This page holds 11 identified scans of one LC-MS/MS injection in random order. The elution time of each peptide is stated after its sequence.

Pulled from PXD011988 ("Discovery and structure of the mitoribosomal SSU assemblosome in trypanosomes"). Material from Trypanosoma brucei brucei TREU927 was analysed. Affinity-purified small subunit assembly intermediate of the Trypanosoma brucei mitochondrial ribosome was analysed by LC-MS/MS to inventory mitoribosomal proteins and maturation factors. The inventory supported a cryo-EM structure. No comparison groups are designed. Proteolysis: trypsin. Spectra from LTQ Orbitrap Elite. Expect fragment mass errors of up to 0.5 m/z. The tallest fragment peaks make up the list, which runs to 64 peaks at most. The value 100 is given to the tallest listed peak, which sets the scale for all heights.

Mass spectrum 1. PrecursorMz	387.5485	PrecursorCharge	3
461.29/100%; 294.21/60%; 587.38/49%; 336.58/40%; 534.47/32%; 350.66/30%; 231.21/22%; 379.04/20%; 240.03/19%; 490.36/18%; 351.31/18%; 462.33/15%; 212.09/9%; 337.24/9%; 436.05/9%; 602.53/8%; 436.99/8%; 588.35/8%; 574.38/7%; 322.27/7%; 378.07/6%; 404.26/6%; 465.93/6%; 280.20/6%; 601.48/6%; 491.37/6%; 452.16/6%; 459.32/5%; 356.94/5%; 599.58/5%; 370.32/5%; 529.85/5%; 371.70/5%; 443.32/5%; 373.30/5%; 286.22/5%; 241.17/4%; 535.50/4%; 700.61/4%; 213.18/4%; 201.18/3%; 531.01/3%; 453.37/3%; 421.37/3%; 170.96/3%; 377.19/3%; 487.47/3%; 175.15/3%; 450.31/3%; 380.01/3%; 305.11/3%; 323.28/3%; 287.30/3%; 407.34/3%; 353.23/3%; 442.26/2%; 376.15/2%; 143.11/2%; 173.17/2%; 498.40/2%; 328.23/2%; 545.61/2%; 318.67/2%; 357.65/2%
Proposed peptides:
  KVDFPIGGAEK	very strong, 99%
Ions assigned: 231.21 y5(2+), 294.21 b5(2+), 336.58 y7(2+), 350.66 b6(2+), 379.04 b7(2+), 404.26 y4, 461.29 y5, 490.36 b4, 491.37 b4 13C, 574.38 y6, 587.38 b5, 588.35 b5 13C
tR = 16.9 min

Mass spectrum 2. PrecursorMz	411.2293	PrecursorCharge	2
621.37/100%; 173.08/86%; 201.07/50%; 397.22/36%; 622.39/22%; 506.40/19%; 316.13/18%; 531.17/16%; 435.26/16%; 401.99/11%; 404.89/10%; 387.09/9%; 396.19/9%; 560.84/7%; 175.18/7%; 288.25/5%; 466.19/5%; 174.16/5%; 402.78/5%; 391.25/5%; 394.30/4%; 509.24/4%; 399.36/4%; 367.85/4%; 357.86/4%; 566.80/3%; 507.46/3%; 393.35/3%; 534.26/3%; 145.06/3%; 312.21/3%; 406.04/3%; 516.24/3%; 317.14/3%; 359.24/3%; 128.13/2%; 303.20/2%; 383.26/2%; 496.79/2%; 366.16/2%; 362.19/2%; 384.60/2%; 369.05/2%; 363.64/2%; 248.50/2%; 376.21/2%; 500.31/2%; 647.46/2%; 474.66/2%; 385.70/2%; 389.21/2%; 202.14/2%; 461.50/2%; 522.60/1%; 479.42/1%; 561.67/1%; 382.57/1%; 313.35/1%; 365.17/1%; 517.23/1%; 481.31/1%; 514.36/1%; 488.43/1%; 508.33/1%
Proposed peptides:
  SLDAFIR	very strong, 99%
Ions assigned: 173.08 a2, 175.18 y1, 201.07 b2, 316.13 b3, 387.09 b4, 401.99 precursor-18(2+), 435.26 y3, 506.40 y4, 507.46 y4 13C, 516.24 b5-18, 534.26 b5, 621.37 y5, 622.39 y5 13C
tR = 30.1 min

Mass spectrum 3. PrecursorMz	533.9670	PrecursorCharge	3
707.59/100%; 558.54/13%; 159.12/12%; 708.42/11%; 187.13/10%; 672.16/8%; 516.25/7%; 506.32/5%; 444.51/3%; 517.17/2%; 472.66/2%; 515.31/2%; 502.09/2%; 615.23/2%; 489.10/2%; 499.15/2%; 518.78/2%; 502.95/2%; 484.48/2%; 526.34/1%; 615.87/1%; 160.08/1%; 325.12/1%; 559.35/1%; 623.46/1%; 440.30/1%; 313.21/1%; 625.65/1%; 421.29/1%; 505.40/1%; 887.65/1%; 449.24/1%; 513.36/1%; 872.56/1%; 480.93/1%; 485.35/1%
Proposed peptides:
  SVANIIDYVLTHVR	very strong, 99%
Ions assigned: 159.12 a2, 187.13 b2, 444.51 y7(2+), 502.09 y8(2+), 558.54 y9(2+), 615.23 y10(2+), 672.16 y11(2+), 707.59 y12(2+)
tR = 82.4 min

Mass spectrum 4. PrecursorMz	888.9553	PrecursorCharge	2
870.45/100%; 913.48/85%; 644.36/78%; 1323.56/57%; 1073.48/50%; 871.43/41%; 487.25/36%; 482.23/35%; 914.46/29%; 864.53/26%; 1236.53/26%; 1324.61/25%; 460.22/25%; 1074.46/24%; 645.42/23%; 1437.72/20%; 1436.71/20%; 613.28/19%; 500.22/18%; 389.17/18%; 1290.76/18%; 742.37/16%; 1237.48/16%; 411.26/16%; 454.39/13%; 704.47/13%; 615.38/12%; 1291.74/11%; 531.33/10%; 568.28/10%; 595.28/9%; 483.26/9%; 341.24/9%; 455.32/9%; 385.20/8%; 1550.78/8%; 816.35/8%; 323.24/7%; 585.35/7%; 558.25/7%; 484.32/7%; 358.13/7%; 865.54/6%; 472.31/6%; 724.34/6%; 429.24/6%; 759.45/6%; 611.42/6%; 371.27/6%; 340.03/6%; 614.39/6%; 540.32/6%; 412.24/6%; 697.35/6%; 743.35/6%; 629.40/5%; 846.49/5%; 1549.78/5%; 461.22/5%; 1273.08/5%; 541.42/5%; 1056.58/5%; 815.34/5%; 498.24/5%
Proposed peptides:
  KVIISYC(cam)PSNGAPNTR	very strong, 99%
Ions assigned: 323.24 b3-18, 341.24 b3, 454.39 b4, 487.25 y4, 540.32 y5-18, 558.25 y5, 615.38 y6, 704.47 b6, 816.35 y8, 846.49 b7-18, 864.53 b7, 865.54 b7 13C, 913.48 y9, 914.46 y9 13C, 1056.58 y10-17, 1073.48 y10, 1074.46 y10 13C, 1236.53 y11, 1237.48 y11 13C, 1290.76 b12, 1291.74 b12 13C, 1323.56 y12, 1324.61 y12 13C, 1436.71 y13, 1437.72 y13 13C, 1549.78 y14
tR = 17.5 min

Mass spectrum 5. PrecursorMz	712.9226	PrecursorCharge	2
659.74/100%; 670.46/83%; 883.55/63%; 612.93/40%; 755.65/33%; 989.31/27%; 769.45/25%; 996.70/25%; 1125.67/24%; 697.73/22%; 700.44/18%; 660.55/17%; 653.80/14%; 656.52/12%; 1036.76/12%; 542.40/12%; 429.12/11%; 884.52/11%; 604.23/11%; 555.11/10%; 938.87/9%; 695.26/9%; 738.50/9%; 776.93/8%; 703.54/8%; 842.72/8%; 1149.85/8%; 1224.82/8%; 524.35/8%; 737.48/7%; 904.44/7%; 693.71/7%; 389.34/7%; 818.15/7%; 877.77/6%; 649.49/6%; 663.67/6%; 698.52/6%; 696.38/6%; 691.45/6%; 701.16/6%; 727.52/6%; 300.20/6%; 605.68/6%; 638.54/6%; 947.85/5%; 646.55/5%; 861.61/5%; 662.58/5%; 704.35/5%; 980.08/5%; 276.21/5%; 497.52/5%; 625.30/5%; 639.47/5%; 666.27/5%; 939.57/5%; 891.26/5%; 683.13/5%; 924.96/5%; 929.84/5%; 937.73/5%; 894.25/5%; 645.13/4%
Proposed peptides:
  TVVELNVPALLEK	very strong, 99%
Ions assigned: 276.21 y2, 300.20 b3, 389.34 y3, 429.12 b4, 524.35 b5-18, 542.40 b5, 612.93 y11(2+), 638.54 b6-18, 656.52 b6, 662.58 y12(2+), 670.46 y6, 727.52 a7, 737.48 b7-18, 738.50 b7-17, 755.65 b7, 769.45 y7, 883.55 y8, 884.52 y8 13C, 996.70 y9, 1036.76 b10, 1125.67 y10, 1149.85 b11, 1224.82 y11
tR = 57.1 min

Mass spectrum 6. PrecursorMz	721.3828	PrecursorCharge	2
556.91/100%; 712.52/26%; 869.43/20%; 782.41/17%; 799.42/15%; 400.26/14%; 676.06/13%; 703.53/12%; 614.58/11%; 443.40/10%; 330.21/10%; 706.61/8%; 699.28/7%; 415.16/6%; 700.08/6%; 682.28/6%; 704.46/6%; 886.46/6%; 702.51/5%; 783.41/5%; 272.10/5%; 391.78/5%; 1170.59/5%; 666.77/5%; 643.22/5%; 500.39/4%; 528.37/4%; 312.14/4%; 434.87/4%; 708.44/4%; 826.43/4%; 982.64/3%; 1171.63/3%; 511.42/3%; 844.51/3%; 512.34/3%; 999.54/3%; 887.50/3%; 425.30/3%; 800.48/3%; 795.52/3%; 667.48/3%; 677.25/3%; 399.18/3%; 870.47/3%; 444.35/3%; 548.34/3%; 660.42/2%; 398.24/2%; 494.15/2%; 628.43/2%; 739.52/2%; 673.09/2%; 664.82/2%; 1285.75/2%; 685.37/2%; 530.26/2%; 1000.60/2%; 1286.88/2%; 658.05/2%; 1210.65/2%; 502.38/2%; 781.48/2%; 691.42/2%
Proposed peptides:
  LTDLLSPGC(cam)GRPR	very strong, 99%
Ions assigned: 272.10 y2, 312.14 b3-18, 330.21 b3, 400.26 y7(2+), 415.16 a4, 425.30 b4-18, 443.40 b4, 444.35 b4 13C, 500.39 y9(2+), 528.37 a5, 556.91 y10(2+), 614.58 y11(2+), 685.37 y6-17, 702.51 y6, 712.52 precursor-18(2+), 782.41 y7-17, 783.41 y7-17 13C, 799.42 y7, 800.48 y7 13C, 869.43 y8-17, 870.47 y8-17 13C, 886.46 y8, 887.50 y8 13C, 999.54 y9, 1000.60 y9 13C, 1170.59 b11, 1171.63 b11 13C, 1210.65 y11-17
tR = 19.6 min

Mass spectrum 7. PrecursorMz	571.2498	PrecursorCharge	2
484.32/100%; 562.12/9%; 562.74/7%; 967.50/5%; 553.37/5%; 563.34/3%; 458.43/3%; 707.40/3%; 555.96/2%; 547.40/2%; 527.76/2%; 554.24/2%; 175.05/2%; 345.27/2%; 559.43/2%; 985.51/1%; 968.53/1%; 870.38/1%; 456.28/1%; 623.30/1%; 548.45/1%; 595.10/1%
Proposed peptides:
  SSPYC(cam)SDLGR	very strong, 99%
Ions assigned: 345.27 y3, 484.32 y8(2+), 547.40 y5, 562.12 precursor-18(2+), 707.40 y6
tR = 13.3 min

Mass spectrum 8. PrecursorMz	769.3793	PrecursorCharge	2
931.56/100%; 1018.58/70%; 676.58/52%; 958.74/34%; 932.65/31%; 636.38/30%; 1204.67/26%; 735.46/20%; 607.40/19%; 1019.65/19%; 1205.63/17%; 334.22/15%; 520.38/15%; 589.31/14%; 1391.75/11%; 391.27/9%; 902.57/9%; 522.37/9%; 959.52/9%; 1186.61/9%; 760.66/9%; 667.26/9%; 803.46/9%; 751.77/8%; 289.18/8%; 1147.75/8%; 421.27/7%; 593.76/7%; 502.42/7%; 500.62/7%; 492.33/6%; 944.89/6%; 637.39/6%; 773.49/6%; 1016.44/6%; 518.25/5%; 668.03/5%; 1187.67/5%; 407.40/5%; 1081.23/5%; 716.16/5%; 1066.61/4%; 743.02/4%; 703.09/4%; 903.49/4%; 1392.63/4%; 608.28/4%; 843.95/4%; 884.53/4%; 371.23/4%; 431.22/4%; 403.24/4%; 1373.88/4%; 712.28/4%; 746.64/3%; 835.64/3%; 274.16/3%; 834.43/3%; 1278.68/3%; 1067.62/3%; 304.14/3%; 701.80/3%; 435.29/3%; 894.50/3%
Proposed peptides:
  DAFGESPVVNDFIK	very strong, 99%
Ions assigned: 334.22 b3, 391.27 b4, 407.40 y3, 492.33 a5, 520.38 b5, 522.37 y4, 589.31 b6-18, 607.40 b6, 608.28 b6 13C, 636.38 y5, 637.39 y5 13C, 676.58 y12(2+), 735.46 y6, 760.66 precursor-18(2+), 803.46 b8, 884.53 b9-18, 902.57 b9, 903.49 b9 13C, 931.56 y8, 932.65 y8 13C, 1016.44 b10, 1018.58 y9, 1019.65 y9 13C, 1147.75 y10, 1186.61 y11-18, 1204.67 y11, 1205.63 y11 13C, 1278.68 b12, 1391.75 b13, 1392.63 b13 13C
tR = 57.2 min

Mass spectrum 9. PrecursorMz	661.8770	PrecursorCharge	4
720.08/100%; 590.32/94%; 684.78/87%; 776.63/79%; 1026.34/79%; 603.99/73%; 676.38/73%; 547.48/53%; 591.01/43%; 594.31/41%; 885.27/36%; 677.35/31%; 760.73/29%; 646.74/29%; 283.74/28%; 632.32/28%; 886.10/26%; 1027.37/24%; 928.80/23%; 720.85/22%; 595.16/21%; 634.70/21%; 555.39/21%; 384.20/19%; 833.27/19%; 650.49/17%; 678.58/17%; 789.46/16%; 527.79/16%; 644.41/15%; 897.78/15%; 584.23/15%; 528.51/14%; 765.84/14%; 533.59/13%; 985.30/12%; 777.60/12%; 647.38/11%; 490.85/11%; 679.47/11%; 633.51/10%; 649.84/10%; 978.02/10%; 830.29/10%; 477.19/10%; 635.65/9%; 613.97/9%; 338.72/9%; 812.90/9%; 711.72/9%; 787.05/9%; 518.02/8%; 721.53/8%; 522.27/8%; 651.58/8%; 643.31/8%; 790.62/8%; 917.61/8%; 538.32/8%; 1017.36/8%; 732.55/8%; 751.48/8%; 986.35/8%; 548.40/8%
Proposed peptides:
  LRNPLPC(cam)ELLLGTLHQLPGPHIR	very strong, 99%
Ions assigned: 384.20 b3, 490.85 b8(2+), 522.27 y4, 547.48 b9(2+), 594.31 b5, 595.16 b5 13C, 603.99 b10(2+), 634.70 y11(2+), 676.38 y6, 677.35 y6 13C, 684.78 y18(3+), 720.08 y13(2+), 776.63 y14(2+), 789.46 y7, 790.62 y7 13C, 833.27 y15(2+), 897.78 y16(2+), 917.61 y8, 928.80 b16(2+), 985.30 b17(2+), 1026.34 y18(2+)
tR = 58.6 min

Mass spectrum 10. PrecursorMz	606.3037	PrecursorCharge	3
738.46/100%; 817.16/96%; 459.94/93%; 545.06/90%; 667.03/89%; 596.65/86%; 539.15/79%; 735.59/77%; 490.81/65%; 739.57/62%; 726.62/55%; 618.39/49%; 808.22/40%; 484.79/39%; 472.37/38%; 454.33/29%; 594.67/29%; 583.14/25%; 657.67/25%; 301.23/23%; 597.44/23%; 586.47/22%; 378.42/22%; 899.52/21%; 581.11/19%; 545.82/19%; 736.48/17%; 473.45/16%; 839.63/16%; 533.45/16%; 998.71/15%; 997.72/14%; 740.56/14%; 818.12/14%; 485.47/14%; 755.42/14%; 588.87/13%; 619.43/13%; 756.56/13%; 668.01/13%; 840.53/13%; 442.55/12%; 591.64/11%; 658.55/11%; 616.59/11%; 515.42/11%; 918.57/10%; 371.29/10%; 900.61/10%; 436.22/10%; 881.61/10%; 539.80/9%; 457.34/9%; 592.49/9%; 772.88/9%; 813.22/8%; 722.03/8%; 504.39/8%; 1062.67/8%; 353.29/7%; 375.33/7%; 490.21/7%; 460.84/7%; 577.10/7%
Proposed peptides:
  ALYHTALEYHNETVR	very strong, 99%
Ions assigned: 375.33 y3, 378.42 y6(2+), 459.94 y7(2+), 485.47 b4, 490.81 y12(3+), 504.39 y4, 515.42 y8-18(2+) or b13(3+), 545.06 y13(3+), 581.11 y9(2+), 586.47 b5, 616.59 y10(2+), 618.39 y5, 619.43 y5 13C, 657.67 b11(2+), 667.03 y11(2+), 722.03 b12(2+), 735.59 y12(2+), 755.42 y6, 817.16 y13(2+), 899.52 b8, 900.61 b8 13C, 918.57 y7, 1062.67 b9
tR = 17.9 min

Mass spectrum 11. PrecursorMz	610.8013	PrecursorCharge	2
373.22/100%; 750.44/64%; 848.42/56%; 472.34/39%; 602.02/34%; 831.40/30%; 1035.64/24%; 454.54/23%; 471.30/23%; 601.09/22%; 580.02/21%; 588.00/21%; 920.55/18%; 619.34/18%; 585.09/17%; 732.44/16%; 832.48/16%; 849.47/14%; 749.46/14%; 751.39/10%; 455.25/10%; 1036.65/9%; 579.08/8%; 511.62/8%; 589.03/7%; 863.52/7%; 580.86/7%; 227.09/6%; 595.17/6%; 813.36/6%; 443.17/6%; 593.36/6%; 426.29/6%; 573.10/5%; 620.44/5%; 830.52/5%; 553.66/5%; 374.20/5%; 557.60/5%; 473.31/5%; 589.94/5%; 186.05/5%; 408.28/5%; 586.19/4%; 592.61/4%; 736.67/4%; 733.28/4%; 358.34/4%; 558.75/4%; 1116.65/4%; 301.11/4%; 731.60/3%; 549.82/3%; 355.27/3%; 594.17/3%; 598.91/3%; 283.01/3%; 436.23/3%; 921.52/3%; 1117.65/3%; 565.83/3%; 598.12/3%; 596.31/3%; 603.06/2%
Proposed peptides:
  NADGLMFVPEK	very strong, 99%
Ions assigned: 186.05 b2, 301.11 b3, 355.27 y3-18, 358.34 b4, 373.22 y3, 374.20 y3 13C, 455.25 y4-17, 471.30 b5, 472.34 y4, 473.31 y4 13C, 602.02 precursor-18(2+), 619.34 y5, 620.44 y5 13C, 732.44 y6-18 or b7-17, 749.46 b7, 750.44 y6, 751.39 y6 13C, 830.52 b8-18, 831.40 b8-17, 832.48 b8-17 13C, 848.42 b8, 849.47 b8 13C, 863.52 y7, 920.55 y8, 921.52 y8 13C, 1035.64 y9, 1036.65 y9 13C
tR = 36.3 min